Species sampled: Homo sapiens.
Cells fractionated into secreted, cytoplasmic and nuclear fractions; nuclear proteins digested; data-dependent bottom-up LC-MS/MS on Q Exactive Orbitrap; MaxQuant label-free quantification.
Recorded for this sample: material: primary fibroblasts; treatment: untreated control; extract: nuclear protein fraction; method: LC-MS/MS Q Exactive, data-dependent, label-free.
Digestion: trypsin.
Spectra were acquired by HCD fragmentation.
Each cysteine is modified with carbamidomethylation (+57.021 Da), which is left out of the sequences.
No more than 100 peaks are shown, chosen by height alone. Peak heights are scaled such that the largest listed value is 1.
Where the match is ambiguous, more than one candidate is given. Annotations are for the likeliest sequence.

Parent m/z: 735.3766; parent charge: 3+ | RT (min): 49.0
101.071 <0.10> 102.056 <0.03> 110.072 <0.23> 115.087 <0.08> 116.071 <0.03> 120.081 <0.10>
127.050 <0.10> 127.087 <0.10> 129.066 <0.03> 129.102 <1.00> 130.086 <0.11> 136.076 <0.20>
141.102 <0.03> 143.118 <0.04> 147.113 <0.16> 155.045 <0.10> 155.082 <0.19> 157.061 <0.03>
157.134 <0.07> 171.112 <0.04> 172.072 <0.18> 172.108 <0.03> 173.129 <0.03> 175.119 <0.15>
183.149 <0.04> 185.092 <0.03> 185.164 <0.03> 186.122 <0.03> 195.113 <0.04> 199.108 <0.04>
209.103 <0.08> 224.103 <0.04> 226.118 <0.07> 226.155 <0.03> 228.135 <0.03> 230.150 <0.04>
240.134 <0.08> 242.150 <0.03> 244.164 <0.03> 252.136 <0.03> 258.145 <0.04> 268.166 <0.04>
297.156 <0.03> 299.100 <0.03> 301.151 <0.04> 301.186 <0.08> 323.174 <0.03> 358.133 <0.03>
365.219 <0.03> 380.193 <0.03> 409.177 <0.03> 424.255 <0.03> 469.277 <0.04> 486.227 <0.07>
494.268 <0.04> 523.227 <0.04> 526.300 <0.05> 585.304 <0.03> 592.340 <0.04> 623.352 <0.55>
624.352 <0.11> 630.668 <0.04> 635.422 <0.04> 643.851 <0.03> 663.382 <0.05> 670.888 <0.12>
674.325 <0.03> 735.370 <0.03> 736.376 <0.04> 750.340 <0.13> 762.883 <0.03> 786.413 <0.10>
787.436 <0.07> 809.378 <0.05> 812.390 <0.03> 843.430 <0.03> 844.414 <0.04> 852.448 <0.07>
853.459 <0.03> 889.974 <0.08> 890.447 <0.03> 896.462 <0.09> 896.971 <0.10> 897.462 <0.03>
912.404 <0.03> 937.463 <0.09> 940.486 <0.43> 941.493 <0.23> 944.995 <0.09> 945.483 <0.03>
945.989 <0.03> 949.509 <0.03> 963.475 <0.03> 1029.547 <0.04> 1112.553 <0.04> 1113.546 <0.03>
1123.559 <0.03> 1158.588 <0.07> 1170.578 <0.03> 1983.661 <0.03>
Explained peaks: y1+ +K 147.113, y2+ +P 244.164, y3+ +G 301.186, y5+ +PA 469.277, y6+ +G 526.300, y7+ +P 623.352, y8+ +Y 786.413, y9+ +G 843.430, y10+ +P 940.486, y12+ +GD 1112.553, y16++ 762.883, y19++ +PGI 896.462, y20++ +P 944.995, b2+ +GN 172.072, y1-H2O+ 129.102, y1-NH3+ 130.086, y2-H2O+ 226.155, b2-NH3+ 155.045, b4-NH3+ 299.100, precursor+++ 735.370, GPA internal 226.118, GPP internal 252.136, PGI internal 268.166, KGD internal 301.151, PPGI internal 365.219, PGPAG internal 380.193, PGIVG internal 424.255, imm. Q 101.071, imm. Y 136.076, y7+ 13C 624.352, y19++ 13C 896.971, y10+ 13C 941.493
Top candidate: GNSGPPGIVGQKGDPGYPGPAGPK - 0.99
Mods: none; Elemental formula: C97H150N28O31; Theoretical neutral mass: 2203.1022 Da; Explained intensity: 55%; Backbone bonds with an ion: 14 of 23; Taxon: Homo sapiens; Measured neutral mass: 2203.108 Da; Order taken from the database: G1-N2, S3-G4, P6-I8, V9-K12, G13-D14, P20-A21